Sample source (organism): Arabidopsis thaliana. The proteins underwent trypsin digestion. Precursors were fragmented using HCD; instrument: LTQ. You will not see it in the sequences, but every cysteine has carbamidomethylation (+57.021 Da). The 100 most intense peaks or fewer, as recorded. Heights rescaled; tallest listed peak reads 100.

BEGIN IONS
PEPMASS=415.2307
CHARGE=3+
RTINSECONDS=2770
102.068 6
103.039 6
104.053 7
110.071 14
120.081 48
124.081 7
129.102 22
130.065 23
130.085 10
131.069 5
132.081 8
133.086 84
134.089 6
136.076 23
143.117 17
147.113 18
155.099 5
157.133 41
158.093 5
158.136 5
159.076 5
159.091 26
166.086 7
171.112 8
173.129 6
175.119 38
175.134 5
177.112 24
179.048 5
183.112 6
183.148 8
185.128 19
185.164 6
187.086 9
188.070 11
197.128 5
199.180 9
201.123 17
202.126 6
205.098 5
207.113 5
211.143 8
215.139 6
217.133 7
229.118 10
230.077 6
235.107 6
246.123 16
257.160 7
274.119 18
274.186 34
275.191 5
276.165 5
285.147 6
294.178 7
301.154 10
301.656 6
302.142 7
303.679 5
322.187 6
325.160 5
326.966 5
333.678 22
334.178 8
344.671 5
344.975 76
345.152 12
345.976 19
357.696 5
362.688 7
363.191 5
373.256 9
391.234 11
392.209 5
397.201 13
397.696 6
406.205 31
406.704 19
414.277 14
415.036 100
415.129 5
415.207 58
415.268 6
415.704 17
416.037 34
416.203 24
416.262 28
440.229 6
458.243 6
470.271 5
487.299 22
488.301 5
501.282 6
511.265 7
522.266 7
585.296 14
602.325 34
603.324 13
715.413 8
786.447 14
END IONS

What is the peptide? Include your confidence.
ALSWAIDNVVR
Match probability: 0.99

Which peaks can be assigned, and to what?
157.133 a2, 175.119 y1, 602.325 y5, 274.186 y2, 159.091 imm W, 487.299 y4, 185.128 b2, 786.447 y7, 585.296 y5-NH3, 603.324 y5+i, 373.256 y3, 715.413 y6, 511.265 b5-H2O, 257.160 y2-NH3, 458.243 b4, 440.229 b4-H2O, 488.301 y4+i, 275.191 y2+i, 158.093 y1-NH3, 470.271 y4-NH3, 158.136 a2+i

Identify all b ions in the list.
b2 and b4.